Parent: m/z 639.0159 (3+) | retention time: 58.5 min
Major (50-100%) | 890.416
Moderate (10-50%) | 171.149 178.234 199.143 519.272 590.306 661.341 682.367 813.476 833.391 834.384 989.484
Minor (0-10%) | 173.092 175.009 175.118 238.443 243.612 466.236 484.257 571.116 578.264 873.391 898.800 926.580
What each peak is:
175.118: y1
519.272: y4
590.306: y5
833.391: y8
890.416: y9
989.484: y10
199.143: b2
813.476: b8
873.391: y9-NH3
171.149: a2
Putative peptide: VVSVDSILLVGGADAGWTR (good)
Modified residues: none; Molecular formula: C85H139N23O27; Monoisotopic mass: 1914.0211 Da; Precursor error: +2.5 ppm; Bond coverage: 8 of 18; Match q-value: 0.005

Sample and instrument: The sample was obtained from Pyropia haitanensis. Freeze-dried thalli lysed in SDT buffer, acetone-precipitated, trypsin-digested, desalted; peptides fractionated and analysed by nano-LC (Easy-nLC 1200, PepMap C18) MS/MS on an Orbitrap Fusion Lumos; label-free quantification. Recorded for this sample: material: thalli; treatment: desiccation to 5% relative water content. The proteins underwent trypsin digestion. Recorded with HCD fragmentation (instrument: Orbitrap Fusion Lumos).